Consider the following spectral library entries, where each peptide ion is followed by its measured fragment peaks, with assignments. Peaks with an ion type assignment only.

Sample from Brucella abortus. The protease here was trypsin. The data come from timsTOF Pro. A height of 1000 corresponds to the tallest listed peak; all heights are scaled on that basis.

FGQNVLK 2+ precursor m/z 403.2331
242.187	232 <y2-H2O>,
300.131	263 <internal-GQN>,
359.268	100 <y3>,
399.200	217 <internal-GQNV>,
447.197	309 <b4>,
456.288	86 <y4-NH3>,
473.311	250 <y4>,
546.261	142 <b5>,
601.360	443 <y5>,
642.333	111 <b6-NH3>,
658.392	1000 <y6>
Match confidence: 0.99